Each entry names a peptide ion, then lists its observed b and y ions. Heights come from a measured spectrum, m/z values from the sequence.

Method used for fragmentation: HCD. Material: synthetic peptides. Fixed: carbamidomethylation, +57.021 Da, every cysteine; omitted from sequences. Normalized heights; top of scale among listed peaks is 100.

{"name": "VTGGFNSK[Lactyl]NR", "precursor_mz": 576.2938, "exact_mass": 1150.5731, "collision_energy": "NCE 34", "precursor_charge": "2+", "ions": [[175.119, 6, "y1"], [201.123, 16, "b2"], [258.145, 3, "b3"], [289.162, 8, "y2"], [315.166, 2, "b4"], [345.680, 1, "y5 2+"], [419.214, 1, "y6 2+"], [447.725, 1, "y7 2+"], [462.235, 1, "b5"], [476.236, 1, "y8 2+"], [489.238, 1, "b9 2+"], [489.278, 9, "y3"], [526.760, 6, "y9 2+"], [576.310, 17, "y4"], [663.310, 1, "b7"], [690.353, 37, "y5"], [837.421, 13, "y6"], [894.443, 19, "y7"], [951.464, 100, "y8"], [1052.512, 32, "y9"]]}

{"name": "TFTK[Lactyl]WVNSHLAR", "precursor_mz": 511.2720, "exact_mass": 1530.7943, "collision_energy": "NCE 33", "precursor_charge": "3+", "ions": [[175.119, 42, "y1"], [246.156, 19, "y2"], [248.653, 11, "y4 2+"], [249.123, 31, "b2"], [292.169, 7, "y5 2+"], [349.191, 14, "y6 2+"], [359.240, 26, "y3"], [398.725, 8, "y7 2+"], [491.764, 21, "y8 2+"], [496.299, 17, "y4"], [583.331, 29, "y5"], [591.823, 17, "y9 2+"], [642.346, 11, "y10 2+"], [679.349, 4, "b11 2+"], [697.374, 85, "y6"], [796.442, 76, "y7"], [982.522, 100, "y8"]]}

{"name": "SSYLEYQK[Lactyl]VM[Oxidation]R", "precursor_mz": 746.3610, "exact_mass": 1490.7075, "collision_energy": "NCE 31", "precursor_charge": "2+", "ions": [[175.071, 15, "b2"], [175.119, 55, "y1"], [322.154, 33, "y2"], [338.135, 79, "b3"], [421.223, 59, "y3"], [451.219, 21, "b4"], [456.734, 6, "y6 2+"], [536.253, 3, "b8 2+"], [577.797, 1, "y8 2+"], [580.261, 12, "b5"], [621.339, 37, "y4"], [659.305, 1, "b10 2+"], [659.329, 1, "y9 2+"], [743.325, 2, "b6"], [749.397, 57, "y5"], [871.383, 3, "b7"], [912.461, 100, "y6"], [1041.503, 80, "y7"], [1071.499, 2, "b8"], [1154.587, 40, "y8"], [1170.568, 1, "b9"], [1317.651, 4, "y9"], [1404.683, 1, "y10"]]}

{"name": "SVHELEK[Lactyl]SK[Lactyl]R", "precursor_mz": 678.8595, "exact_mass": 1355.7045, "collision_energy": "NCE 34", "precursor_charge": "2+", "ions": [[175.119, 9, "y1"], [187.108, 2, "b2"], [324.167, 35, "b3"], [348.172, 1, "b6 2+"], [375.235, 3, "y2"], [396.217, 1, "y5 2+"], [452.759, 1, "y6 2+"], [453.209, 23, "b4"], [462.267, 12, "y3"], [517.280, 1, "y7 2+"], [566.293, 6, "b5"], [585.809, 100, "y8 2+"], [635.344, 3, "y9 2+"], [662.383, 21, "y4"], [695.336, 4, "b6"], [791.426, 34, "y5"], [895.452, 2, "b7"], [904.510, 70, "y6"], [982.484, 1, "b8"], [1033.552, 79, "y7"], [1170.611, 18, "y8"], [1182.600, 1, "b9"], [1269.680, 1, "y9"]]}